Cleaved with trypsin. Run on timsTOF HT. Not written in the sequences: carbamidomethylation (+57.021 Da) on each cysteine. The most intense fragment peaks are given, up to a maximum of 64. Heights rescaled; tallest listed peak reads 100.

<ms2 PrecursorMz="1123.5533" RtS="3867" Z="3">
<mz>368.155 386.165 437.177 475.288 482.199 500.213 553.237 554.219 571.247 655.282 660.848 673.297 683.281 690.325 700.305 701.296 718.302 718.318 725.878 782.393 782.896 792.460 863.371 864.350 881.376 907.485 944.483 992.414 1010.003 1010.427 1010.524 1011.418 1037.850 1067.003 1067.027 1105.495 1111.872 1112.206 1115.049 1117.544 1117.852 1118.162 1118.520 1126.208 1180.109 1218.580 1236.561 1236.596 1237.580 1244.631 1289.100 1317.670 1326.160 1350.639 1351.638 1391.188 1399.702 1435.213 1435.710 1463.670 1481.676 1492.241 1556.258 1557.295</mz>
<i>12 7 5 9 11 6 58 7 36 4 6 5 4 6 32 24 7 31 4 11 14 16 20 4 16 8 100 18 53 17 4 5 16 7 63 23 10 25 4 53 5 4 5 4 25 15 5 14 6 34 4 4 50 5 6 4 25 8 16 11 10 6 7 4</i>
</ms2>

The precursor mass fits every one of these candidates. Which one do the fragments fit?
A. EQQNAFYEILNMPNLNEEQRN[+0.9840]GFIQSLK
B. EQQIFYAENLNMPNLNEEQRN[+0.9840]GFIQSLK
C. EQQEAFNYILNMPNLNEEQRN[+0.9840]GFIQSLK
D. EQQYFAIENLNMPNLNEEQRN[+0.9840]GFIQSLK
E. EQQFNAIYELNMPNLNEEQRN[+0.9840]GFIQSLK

A, peptide EQQNAFYEILNMPNLNEEQRN[+0.9840]GFIQSLK. Count of matched b and y ions: 25 for A, 16 for B, 17 for C, 15 for D and 17 for E.

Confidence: confident, 98%
Fragment ions:
368.155 → b3-18
386.165 → b3
475.288 → y4
482.199 → b4-18
500.213 → b4
553.237 → b5-18
554.219 → b5-17
571.247 → b5
660.848 → y11(2+)
690.325 → a6
700.305 → b6-18
701.296 → b6-17
718.318 → b6
782.393 → y13(2+)
782.896 → y13(2+) 13C
792.460 → y7
863.371 → b7-18
864.350 → b7-17
881.376 → b7
907.485 → y8
944.483 → y16(2+)
992.414 → b8-18
1010.003 → y17(2+)
1010.427 → b8
1037.850 → y26(3+)
1067.027 → y18(2+)
1105.495 → b9-18
1115.049 → y19-17(2+)
1117.544 → p-18(3+)
1117.852 → p-17(3+)
1180.109 → y20(2+)
1218.580 → b10-18
1236.596 → b10
1244.631 → y21(2+)
1289.100 → b21(2+)
1317.670 → y22-17(2+)
1326.160 → y22(2+)
1350.639 → b11
1351.638 → b11 13C
1391.188 → y23-17(2+)
1399.702 → y23(2+)
1435.213 → y24(2+)
1435.710 → y24(2+) 13C
1463.670 → b12-18
1481.676 → b12
1492.241 → y25(2+)
1556.258 → y26(2+)